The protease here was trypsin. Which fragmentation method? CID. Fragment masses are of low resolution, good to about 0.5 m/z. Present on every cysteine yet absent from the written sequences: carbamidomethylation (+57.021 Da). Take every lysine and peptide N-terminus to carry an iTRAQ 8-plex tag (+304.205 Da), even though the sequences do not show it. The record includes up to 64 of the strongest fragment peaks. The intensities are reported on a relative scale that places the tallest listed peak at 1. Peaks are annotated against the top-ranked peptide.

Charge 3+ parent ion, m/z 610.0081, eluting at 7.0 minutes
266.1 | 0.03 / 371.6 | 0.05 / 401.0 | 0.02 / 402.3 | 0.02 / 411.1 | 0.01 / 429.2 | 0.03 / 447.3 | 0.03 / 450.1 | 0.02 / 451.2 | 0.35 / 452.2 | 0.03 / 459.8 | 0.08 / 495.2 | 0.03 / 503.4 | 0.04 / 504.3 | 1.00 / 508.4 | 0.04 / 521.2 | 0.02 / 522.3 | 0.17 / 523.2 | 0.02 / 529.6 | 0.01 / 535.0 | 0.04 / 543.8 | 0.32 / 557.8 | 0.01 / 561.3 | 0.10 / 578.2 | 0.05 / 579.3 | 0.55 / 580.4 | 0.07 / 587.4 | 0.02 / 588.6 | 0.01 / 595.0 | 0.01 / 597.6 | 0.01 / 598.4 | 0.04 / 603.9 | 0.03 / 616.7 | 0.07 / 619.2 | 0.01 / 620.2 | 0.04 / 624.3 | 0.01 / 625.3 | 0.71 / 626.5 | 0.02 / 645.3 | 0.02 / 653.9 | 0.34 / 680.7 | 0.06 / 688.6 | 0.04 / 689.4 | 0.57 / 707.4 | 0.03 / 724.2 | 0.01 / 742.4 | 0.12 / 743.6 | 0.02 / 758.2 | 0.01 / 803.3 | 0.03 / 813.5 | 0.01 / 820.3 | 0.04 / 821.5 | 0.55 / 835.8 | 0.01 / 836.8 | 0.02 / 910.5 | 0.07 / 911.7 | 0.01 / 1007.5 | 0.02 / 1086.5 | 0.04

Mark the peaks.
mz,ion
451.2,y1
522.3,y2
579.3,y3
742.4,y4
371.6,y4^2+
910.5,y6
1007.5,y7
521.2,b2
620.2,b3
707.4,b4
821.5,b5
459.8,b6^2+
508.4,b7^2+
1086.5,b8
543.8,b8^2+
625.3,b9^2+
653.9,b10^2+
689.4,b11^2+
803.3,b5-H2O
504.3,y7^2+ or y2-H2O
561.3,y8^2+ or y3-H2O
452.2,y1 iso1
523.2,y2 iso1
580.4,y3 iso1
911.7,y6 iso1

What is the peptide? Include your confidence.
SEVSNPPAYGAK
Probability: 99%

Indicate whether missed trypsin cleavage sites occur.
No, none.